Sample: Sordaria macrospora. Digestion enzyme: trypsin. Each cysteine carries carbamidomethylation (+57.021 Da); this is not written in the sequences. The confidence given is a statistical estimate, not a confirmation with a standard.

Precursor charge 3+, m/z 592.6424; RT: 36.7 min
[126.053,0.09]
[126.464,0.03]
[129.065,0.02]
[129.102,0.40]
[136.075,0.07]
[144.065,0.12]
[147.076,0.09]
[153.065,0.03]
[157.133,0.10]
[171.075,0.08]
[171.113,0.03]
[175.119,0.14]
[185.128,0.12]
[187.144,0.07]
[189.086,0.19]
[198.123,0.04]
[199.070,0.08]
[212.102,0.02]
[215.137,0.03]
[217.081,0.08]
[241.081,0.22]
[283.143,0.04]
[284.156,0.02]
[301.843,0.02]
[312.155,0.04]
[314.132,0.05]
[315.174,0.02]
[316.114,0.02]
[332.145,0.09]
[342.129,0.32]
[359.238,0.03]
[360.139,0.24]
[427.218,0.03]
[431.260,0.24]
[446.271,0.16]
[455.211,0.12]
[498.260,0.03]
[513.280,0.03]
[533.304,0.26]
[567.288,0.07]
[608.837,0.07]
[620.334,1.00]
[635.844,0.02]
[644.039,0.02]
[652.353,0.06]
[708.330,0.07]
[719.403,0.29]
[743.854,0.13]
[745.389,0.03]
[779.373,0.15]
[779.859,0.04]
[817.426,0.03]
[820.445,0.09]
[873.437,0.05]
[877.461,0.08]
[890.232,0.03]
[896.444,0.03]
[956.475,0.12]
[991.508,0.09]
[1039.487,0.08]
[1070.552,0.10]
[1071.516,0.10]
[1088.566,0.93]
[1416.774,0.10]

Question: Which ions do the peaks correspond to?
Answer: b1 (144.065); internal-AI-CO (157.133); y1 (175.119); internal-AI (185.128); internal-TL-CO (187.144); internal-DT-CO (189.086); internal-DT-H2O (199.070); internal-PN (212.102); internal-TL (215.137); internal-DT (217.081); b2-H2O (241.081); a3 (332.145); b3-H2O (342.129); y3 (359.238); b3 (360.139); y4 (446.271); b4-H2O (455.211); y5 (533.304); y12++ (608.837); y6 (620.334); y13++ (652.353); y7 (719.403); y8 (820.445); y9 (877.461); b9 (956.475); y10 (991.508); b10-H2O (1039.487); y11-H2O (1070.552); y11 (1088.566); y14 (1416.774)

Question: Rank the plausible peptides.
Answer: (ac)-TDTLSKPNGTVSSSAIR (99%)

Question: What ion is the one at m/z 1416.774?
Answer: The peak at m/z 1416.774 belongs to y14, i.e. the last 14 residues (LSKPNGTVSSSAIR), charge 1+.